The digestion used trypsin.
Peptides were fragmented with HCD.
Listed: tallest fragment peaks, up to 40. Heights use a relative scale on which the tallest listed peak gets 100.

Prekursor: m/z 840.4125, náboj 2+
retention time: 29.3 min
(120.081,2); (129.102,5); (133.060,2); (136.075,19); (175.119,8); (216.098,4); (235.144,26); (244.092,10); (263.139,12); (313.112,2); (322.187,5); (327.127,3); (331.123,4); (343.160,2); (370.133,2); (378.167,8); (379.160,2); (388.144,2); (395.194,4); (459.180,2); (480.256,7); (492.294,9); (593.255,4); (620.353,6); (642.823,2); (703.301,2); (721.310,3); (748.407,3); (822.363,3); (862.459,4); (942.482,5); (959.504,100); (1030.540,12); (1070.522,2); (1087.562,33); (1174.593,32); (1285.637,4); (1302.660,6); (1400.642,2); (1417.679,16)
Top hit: YVDQSGAPNQQGLFR, 99%
Chemical formula: C73H110N22O24
Calculated monoisotopic mass: 1678.8063 Da
Matched intensity: 93%
Backbone bonds with an ion: 12 of 14
Ions assigned: {"y8": 959.504, "y10": 1087.562, "y11": 1174.593, "a2": 235.144, "Imm-Y": 136.075, "y13": 1417.679, "y9": 1030.540, "b2": 263.139, "int. DQ": 244.092, "y4": 492.294, "b3": 378.167, "y1": 175.119, "y8^2": 480.256, "y5": 620.353, "y12": 1302.660, "y8-17": 942.482, "y2": 322.187, "int. DQS": 331.123, "int. QS": 216.098, "y12-17": 1285.637, "b5": 593.255, "y7": 862.459, "b7": 721.310, "y6": 748.407, "b7-18": 703.301, "Imm-F": 120.081, "int. VDQ": 343.160, "y12-18^2": 642.823, "int. DQSG": 388.144, "int. DQS-18": 313.112, "y13-17": 1400.642}